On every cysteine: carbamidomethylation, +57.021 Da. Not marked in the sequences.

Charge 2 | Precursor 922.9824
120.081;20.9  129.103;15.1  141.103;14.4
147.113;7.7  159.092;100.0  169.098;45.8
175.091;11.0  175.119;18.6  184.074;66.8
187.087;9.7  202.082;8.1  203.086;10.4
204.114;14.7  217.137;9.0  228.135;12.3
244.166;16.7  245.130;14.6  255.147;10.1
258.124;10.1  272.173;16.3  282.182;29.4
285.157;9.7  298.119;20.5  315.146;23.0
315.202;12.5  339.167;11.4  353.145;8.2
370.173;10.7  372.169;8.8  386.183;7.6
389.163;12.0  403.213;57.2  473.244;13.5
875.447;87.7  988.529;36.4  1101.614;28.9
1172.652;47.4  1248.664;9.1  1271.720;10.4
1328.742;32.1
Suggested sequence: MAWQGVALLPFIDMPR
Confidence: confident
Also possible: nothing close
Mods: none; Theoretical neutral mass: 1843.9477 Da; Intensity explained: 66%; Bonds covered: 11 of 15; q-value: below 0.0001; Source protein: 5'-3' exoribonuclease 2 (exr-1, Q8WZX5); Organism: Neurospora crassa; Precursor neutral mass: 1843.950 Da
Marked peaks:
120.081;20.9(Imm-F)  129.103;15.1(?)  141.103;14.4(?)
147.113;7.7(?)  159.092;100.0(Imm-W)  169.098;45.8(?)
175.091;11.0(a2)  175.119;18.6(y1)  184.074;66.8(?)
187.087;9.7(?)  202.082;8.1(?)  203.086;10.4(b2)
204.114;14.7(?)  217.137;9.0(?)  228.135;12.3(internal GVA)
244.166;16.7(?)  245.130;14.6(internal PF)  255.147;10.1(y2-NH3)
258.124;10.1(internal AW)  272.173;16.3(y2)  282.182;29.4(?)
285.157;9.7(internal QGV)  298.119;20.5(?)  315.146;23.0(internal WQ)
315.202;12.5(?)  339.167;11.4(?)  353.145;8.2(?)
370.173;10.7(?)  372.169;8.8(internal WQG)  386.183;7.6(y3-NH3)
389.163;12.0(b3)  403.213;57.2(y3)  473.244;13.5(internal PFID)
875.447;87.7(y7)  988.529;36.4(y8)  1101.614;28.9(y9)
1172.652;47.4(y10)  1248.664;9.1(?)  1271.720;10.4(y11)
1328.742;32.1(y12)

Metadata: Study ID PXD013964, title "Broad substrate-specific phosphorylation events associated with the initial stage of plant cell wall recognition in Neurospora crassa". Sample species: Neurospora crassa. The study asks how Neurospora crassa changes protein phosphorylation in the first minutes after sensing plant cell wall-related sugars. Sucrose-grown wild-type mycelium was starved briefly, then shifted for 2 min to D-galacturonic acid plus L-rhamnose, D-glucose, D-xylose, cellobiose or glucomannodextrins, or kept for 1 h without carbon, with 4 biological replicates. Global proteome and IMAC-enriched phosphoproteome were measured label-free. Conditions of this sample: strain: FGSC 2489; genotype: wild type; medium: Vogel's salts, pre-grown on 2% sucrose; treatment: D-xylose; dose: 2 mM; time: 2 minute. Proteins were subjected to digestion with trypsin. Spectra were acquired on Q Exactive.